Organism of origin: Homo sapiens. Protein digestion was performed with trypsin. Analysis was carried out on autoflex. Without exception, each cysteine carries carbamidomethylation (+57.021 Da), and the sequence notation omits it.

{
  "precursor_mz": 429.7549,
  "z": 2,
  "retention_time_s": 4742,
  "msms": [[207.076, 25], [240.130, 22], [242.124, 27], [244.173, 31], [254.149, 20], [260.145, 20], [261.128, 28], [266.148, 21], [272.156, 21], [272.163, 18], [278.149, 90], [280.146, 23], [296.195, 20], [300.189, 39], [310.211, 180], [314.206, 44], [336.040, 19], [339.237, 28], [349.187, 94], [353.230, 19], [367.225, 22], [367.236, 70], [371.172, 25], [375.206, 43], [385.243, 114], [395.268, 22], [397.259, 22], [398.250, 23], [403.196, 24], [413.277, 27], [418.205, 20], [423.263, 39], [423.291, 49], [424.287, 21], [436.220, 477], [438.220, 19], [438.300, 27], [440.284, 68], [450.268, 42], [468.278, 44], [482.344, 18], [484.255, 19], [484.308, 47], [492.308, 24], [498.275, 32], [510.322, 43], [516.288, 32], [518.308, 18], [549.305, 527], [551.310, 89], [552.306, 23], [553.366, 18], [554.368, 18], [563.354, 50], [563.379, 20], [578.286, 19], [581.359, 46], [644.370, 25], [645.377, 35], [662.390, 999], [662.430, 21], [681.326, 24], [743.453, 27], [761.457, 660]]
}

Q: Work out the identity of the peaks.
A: y2 (278.149), y3 (349.187), y4 (436.220), y5 (549.305), y6 (662.390), y7 (761.457), b3 (310.211), b4 (423.291), b5 (510.322), b6 (581.359), y2-NH3 (261.128), y4-H2O (418.205), y5-H2O 2+ (266.148), y6-H2O (644.370), y7-H2O (743.453), b5-H2O (492.308), b6-H2O (563.354), a6 (553.366), internal LIS-H2O (296.195), internal LIS (314.206), internal LISA (385.243), internal ISAM (403.196)

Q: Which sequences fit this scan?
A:
  PVLISAMK (0.99)

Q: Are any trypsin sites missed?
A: None.